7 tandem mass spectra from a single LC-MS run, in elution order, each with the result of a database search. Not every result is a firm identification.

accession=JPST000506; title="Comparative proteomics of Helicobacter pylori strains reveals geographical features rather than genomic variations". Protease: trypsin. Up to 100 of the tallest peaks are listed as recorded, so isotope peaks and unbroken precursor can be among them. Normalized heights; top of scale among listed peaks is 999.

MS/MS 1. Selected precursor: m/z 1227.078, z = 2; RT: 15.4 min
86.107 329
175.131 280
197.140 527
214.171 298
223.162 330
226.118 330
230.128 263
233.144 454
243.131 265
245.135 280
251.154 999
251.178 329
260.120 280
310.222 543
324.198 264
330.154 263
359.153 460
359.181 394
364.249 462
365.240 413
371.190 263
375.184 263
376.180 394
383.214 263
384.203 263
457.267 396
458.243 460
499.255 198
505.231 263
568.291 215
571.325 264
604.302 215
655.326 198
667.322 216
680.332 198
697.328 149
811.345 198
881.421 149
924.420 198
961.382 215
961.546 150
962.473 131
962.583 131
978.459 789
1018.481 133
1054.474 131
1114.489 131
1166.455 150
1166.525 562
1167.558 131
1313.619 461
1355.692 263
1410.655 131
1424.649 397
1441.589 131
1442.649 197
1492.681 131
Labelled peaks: 881.42 = y7, 1166.53 = y10 +GMP, 1313.62 = y11 +F, 359.15 = b3 +TEQ, 1424.65 = y12-NH3, 1167.56 = y20-H2O(2+)
Likeliest peptide: TEQVLEQIAQFGMPNYFGPQR
Estimated confidence: about even

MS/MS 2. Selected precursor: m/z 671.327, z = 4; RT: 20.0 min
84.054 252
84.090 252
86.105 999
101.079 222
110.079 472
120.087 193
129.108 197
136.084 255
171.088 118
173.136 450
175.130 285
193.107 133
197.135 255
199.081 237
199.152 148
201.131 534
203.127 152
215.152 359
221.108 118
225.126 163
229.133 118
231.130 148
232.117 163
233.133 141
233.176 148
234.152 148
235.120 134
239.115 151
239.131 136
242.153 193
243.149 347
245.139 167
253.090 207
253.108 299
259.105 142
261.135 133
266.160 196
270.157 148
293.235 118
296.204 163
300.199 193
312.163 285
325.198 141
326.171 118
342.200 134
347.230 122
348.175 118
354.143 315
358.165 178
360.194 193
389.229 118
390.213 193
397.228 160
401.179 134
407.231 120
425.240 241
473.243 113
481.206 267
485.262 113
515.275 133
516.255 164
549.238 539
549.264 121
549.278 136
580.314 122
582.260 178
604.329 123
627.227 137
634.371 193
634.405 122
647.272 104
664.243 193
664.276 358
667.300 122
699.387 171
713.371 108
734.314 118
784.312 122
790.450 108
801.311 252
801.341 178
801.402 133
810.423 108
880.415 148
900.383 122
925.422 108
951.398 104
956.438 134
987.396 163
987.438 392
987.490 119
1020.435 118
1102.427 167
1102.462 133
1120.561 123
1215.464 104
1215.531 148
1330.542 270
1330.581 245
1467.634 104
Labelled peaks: 549.24 = y4, 664.28 = y5 +D, 801.34 = y6 +H, 900.38 = y7 +V, 987.44 = y8 +S, 1102.46 = y9 +D, 1215.53 = y10 +L, 1330.58 = y11 +D, 1467.63 = y12 +H, 734.31 = y12(2+), 956.44 = y16(2+), 784.31 = y6-NH3
Likeliest peptide: ESLQLTVVMITHDLDSVHDC[Carbamidomethyl]VDR
Estimated confidence: highly likely

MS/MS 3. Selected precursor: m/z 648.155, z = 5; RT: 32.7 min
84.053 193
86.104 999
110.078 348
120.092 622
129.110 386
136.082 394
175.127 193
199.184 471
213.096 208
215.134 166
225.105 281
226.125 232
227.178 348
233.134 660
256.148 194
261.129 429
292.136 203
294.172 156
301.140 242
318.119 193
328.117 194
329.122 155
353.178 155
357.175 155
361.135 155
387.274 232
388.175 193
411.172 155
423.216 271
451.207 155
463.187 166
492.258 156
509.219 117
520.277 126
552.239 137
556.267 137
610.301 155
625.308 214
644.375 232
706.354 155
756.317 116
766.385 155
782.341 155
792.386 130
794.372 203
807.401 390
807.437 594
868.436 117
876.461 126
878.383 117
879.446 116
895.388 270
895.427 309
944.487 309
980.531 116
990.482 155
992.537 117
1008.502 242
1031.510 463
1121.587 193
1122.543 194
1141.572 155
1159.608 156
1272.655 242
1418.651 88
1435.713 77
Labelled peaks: 387.27 = y3 +VLR, 644.38 = y5 +QE, 807.44 = y6 +Y, 944.49 = y7 +H, 1031.51 = y8 +S, 1159.61 = y9 +Q, 1272.66 = y10 +I, 1435.71 = y11 +Y, 227.18 = b2 +IL, 992.54 = b10, 1121.59 = b11 +E, 1141.57 = y9-H2O, 876.46 = b9-NH3, 199.18 = a2, 357.18 = QEV internal
Likeliest peptide: ILLTGNSHGVELPLIFPYIQSHYQEVLR
Estimated confidence: highly likely

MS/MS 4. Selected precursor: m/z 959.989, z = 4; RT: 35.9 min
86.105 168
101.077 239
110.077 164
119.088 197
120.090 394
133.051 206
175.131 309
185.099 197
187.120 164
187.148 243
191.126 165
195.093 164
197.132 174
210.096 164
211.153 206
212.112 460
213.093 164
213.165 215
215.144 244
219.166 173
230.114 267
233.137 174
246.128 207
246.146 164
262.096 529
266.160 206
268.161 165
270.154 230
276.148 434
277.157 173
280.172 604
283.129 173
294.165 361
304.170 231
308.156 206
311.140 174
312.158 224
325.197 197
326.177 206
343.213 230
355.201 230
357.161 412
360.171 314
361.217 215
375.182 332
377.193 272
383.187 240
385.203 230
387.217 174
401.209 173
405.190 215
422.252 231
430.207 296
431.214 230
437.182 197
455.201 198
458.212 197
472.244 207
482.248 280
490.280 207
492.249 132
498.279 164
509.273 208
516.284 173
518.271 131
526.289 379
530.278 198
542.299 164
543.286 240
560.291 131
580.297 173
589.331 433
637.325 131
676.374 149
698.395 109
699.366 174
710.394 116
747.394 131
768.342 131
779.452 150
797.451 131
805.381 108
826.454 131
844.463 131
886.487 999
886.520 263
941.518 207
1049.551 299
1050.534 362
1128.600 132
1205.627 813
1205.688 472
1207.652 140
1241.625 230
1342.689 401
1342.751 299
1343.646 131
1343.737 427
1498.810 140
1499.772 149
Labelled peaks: 361.22 = y3 +SVR, 589.33 = y5 +VE, 676.37 = y6 +S, 886.49 = y8 +PL, 1049.55 = y9 +Y, 1205.63 = y11 +GV, 1342.69 = y12 +H, 1498.81 = y14 +GV, 343.21 = y3-H2O, 472.24 = y4-H2O, 516.28 = y9-H2O(2+), 430.21 = b4-H2O, 543.29 = b5-H2O, 699.37 = b7-H2O
Likeliest peptide: AFQTLGVFGTSVITC[Carbamidomethyl]ITAQNTQGVHGVYPLSVESVR
Estimated confidence: about even

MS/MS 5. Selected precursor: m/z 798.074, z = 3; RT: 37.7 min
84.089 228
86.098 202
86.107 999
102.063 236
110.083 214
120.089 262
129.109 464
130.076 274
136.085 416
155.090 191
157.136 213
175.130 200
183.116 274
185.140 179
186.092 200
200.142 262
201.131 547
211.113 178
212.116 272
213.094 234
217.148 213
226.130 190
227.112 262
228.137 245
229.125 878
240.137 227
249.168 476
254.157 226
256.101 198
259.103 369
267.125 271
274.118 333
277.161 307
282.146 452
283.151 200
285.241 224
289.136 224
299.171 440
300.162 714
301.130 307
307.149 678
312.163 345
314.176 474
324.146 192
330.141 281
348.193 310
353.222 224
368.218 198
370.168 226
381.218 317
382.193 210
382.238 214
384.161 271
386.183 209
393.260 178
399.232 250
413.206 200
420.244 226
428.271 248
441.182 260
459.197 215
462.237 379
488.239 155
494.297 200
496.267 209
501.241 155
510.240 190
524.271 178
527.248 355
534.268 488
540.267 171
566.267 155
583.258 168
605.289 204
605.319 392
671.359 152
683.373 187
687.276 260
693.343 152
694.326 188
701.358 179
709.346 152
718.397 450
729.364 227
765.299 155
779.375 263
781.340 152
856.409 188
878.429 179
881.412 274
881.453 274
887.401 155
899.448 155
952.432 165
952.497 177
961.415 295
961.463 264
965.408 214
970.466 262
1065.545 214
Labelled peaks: 307.15 = y2 +C[Carbamidomethyl]K, 534.27 = y4 +NI, 605.32 = y5 +A, 718.40 = y6 +L, 881.45 = y7 +Y, 399.23 = b4, 683.37 = b8, 899.45 = b10 +DT, 970.47 = b11 +A, 701.36 = y6-NH3, 282.15 = b3-H2O, 381.22 = b4-H2O, 494.30 = b5-H2O, 86.10 = imm L/I, 283.15 = b3-H2O 13C
Likeliest peptide: EVAVLGGGDTAVEEAIYLANIC[Carbamidomethyl]K
Estimated confidence: highly likely

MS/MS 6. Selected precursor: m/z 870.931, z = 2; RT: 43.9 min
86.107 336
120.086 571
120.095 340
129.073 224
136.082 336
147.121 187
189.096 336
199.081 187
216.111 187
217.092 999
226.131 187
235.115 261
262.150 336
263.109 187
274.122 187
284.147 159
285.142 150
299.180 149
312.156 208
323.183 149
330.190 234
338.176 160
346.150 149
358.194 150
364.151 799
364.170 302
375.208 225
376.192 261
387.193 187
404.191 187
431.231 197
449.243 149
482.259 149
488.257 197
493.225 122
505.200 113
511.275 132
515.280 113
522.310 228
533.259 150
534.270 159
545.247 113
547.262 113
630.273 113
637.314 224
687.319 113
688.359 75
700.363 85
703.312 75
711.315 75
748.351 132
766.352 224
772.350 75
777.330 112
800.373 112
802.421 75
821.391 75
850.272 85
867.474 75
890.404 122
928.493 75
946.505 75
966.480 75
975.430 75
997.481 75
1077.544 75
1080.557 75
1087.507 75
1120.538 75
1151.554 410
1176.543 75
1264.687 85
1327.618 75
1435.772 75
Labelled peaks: 637.31 = y5, 766.35 = y6 +E, 966.48 = y8 +SL, 1151.55 = y10 +GQ, 364.15 = b3 +TDF, 358.19 = y3-NH3, 748.35 = y6-H2O, 1087.51 = b10-NH3
Likeliest peptide: TDFILGQSLEDFLDK
Estimated confidence: highly likely

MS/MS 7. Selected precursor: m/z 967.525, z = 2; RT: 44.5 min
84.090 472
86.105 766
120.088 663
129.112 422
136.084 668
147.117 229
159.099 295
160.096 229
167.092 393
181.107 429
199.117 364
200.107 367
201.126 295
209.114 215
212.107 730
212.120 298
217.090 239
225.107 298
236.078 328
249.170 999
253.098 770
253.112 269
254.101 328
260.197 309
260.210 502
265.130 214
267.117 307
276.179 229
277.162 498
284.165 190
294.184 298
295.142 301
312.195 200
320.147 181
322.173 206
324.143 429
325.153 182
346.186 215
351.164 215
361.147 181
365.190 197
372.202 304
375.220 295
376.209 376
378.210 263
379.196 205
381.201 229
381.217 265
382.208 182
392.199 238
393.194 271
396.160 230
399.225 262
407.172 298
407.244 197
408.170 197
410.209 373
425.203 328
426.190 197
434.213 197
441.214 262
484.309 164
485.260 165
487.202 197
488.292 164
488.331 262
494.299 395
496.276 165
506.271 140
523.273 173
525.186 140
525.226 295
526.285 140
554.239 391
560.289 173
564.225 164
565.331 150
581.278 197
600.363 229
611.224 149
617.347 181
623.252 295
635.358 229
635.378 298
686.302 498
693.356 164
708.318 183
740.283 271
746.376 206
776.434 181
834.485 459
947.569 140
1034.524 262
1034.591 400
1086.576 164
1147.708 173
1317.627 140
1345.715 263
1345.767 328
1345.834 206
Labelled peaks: 260.20 = y2 +LK, 375.22 = y3 +D, 635.38 = y5 +FL, 834.49 = y7 +AQ, 947.57 = y8 +L, 1034.59 = y9 +S, 1345.77 = y12 +PTL, 378.21 = b3 +LYT, 565.33 = y10-H2O(2+)
Likeliest peptide: LYTPNPTLSLAQFLDLK
Estimated confidence: highly likely